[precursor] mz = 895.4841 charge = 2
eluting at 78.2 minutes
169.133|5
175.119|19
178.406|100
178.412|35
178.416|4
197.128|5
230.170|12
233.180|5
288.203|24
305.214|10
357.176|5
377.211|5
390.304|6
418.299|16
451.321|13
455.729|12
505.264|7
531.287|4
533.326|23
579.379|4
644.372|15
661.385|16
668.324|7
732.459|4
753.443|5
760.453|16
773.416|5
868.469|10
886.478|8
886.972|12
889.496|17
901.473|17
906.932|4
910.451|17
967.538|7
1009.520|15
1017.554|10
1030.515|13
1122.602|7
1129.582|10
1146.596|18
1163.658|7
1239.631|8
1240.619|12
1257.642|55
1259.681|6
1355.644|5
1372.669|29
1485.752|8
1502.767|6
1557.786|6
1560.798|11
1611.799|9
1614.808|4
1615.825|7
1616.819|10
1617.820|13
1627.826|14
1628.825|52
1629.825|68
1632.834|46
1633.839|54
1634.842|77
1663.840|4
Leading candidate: [TMTpro]-LDQVEQELNELR
Confidence: 0.99
Modifications: a TMTpro tag on the N-terminus
Elemental formula: C70[13C]7H129N19[15N]2O27
Theoretical neutral mass: 1788.9542 Da
Precursor mass error: -0.3 ppm
Share of listed intensity explained: 37%
Cleavages seen: 10 of 11
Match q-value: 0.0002
From protein: Structural maintenance of chromosomes protein 3 (SMC3, Q9UQE7)
Peak identities: 175.12 [y1], 288.20 [y2], 531.29 [y4], 644.37 [y5], 773.42 [y6], 901.47 [y7], 1030.52 [y8], 1129.58 [y9], 1257.64 [y10], 1372.67 [y11], 418.30 [b1], 533.33 [b2], 661.39 [b3], 760.45 [b4], 889.50 [b5], 1017.55 [b6], 1146.60 [b7], 1259.68 [b8], 1502.77 [b10], 1239.63 [y10-H2O], 1240.62 [y10-NH3], 1355.64 [y11-NH3], 390.30 [a1], 732.46 [a4], 886.48 [prec-H2O 2+], 886.97 [prec-NH3 2+], 357.18 [int. QVE], 305.21 [tag ion]

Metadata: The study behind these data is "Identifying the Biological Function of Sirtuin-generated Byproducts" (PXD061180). The origin of the sample is Homo sapiens. Experimental condition: strain: HCT116; material: cell lysate; extract: soluble fraction after 48-58 °C heat gradient; multiplexed treatments: water control, O-acetyl-ADP-ribose, ADP-ribose, nicotinamide, NAD, AMP (1 mM each). Proteolysis: trypsin. Spectra from Orbitrap Fusion Lumos, fragmentation method HCD.